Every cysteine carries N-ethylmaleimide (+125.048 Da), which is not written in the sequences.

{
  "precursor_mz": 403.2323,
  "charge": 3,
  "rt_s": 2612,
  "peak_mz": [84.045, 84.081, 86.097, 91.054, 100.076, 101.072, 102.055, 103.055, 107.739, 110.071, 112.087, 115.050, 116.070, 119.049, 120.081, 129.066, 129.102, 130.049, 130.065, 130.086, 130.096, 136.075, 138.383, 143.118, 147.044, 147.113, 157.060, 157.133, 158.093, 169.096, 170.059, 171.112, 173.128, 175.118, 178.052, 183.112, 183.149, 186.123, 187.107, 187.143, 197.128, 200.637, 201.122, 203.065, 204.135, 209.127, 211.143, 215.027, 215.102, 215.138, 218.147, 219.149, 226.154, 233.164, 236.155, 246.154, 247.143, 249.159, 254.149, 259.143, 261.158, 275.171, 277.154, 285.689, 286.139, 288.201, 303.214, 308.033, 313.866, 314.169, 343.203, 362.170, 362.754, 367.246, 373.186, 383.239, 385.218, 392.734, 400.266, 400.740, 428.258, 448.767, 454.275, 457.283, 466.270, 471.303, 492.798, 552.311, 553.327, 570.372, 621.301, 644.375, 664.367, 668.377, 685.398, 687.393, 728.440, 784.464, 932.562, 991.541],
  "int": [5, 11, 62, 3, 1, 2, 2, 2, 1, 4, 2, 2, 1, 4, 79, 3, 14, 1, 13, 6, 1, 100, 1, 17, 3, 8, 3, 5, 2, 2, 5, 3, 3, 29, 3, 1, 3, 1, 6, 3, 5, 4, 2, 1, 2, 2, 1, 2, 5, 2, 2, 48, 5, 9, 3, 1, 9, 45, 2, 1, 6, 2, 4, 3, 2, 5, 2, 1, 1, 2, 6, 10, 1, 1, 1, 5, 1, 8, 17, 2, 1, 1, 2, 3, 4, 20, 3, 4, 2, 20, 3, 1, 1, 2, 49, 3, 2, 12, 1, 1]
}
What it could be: {"YIFVDVAPKR": "99%"}
Calculated monoisotopic mass: 1206.6761 Da
Bonds covered: 8 of 9
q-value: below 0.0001
Protein: Mitochondrial import inner membrane translocase subunit Tim21 (Timm21, Q5U2X7)
Observed mass: 1206.675 Da
Stretches of unproven order: Y1-I2
Fragment annotation:
84.081: imm(K-NH3)
86.097: imm(L/I)
112.087: imm(R-NH3)
120.081: imm(F)
136.075: imm(Y)
143.118: internal VA-CO
158.093: y1-NH3
169.096: internal AP
171.112: internal VA
175.118: y1
187.107: internal VD-CO
200.637: y3²⁺
215.102: internal VD
219.149: internal FV-CO
226.154: internal PK
233.164: internal IF-CO
236.155: y4²⁺
247.143: internal FV
249.159: a2
259.143: b2-H2O
261.158: internal IF
277.154: b2
285.689: y5²⁺
286.139: internal DVA
303.214: y2
314.169: internal VDV
343.203: y6²⁺
362.170: internal FVD
383.239: y3-NH3
392.734: y7²⁺
400.266: y3
454.275: y4-NH3
466.270: y8²⁺
471.303: y4
570.372: y5
668.377: y6-NH3
685.398: y6
784.464: y7

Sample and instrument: Source species: Rattus norvegicus. Experimental condition: material: cardiac mitochondria; treatment: ex vivo ischemia-reperfusion; medium: hyperglycemic Krebs-Henseleit buffer. Protein digestion was performed with trypsin. Run on Q Exactive HF.